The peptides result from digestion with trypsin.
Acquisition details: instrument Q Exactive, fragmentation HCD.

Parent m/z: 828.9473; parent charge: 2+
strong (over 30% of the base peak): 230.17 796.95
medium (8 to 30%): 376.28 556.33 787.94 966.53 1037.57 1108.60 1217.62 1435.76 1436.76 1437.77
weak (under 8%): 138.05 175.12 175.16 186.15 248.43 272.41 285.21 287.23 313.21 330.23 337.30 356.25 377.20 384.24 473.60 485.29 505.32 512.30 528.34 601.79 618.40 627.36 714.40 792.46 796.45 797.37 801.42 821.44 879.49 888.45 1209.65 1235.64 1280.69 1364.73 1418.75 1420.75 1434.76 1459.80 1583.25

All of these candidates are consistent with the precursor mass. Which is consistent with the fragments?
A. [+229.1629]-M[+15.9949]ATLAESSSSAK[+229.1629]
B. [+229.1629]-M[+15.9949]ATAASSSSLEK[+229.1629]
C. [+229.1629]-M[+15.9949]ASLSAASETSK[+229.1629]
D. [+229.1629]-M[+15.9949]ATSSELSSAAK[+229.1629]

Option B, [+229.1629]-M[+15.9949]ATAASSSSLEK[+229.1629]. Matched b and y ions per candidate: 5 for A, 11 for B, 4 for C and 5 for D.

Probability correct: 99%
Assigned peaks:
* 230.17 = cleaved tag
* 376.28 = y1
* 377.20 = b1
* 384.24 = b2-CH4SO
* 485.29 = b3-CH4SO
* 505.32 = y2
* 556.33 = b4-CH4SO
* 618.40 = y3
* 627.36 = b5-CH4SO
* 714.40 = b6-CH4SO
* 792.46 = y5
* 796.95 = parent-CH4SO(2+)
* 801.42 = b7-CH4SO
* 879.49 = y6
* 966.53 = y7
* 1037.57 = y8
* 1108.60 = y9
* 1209.65 = y10
* 1217.62 = b11-CH4SO
* 1280.69 = y11